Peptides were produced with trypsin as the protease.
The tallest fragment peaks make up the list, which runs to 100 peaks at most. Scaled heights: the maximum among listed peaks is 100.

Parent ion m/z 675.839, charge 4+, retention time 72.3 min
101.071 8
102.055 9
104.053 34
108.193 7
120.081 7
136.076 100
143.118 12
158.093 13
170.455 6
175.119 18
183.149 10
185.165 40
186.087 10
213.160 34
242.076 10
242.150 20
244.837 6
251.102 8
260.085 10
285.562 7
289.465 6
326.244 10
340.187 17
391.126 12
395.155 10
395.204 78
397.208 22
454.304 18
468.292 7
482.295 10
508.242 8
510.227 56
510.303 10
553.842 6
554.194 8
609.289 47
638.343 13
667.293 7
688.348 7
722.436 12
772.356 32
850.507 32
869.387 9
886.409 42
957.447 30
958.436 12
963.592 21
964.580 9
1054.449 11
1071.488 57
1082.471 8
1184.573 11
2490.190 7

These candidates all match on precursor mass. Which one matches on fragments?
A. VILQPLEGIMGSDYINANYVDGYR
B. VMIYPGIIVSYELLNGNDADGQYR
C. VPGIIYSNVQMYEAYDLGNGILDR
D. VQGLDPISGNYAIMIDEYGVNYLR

Candidate A.

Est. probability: 0.99
Matched peaks:
ion	m/z
Imm-Y	136.076
y3	395.204
y9	1071.488
y4	510.227
y7	886.409
a2	185.165
b2	213.160
Imm-M	104.053
y6	772.356
b8	850.507
y8	957.447
int. PLEG	397.208
b9	963.592
int. LQ	242.150
y1	175.119
b4	454.304
int. PLE	340.187
y1-17	158.093
int. MGSD	391.126
y10	1184.573
int. NA	186.087
b3	326.244
y15(2+)	869.387
Imm-E	102.055
Imm-Q	101.071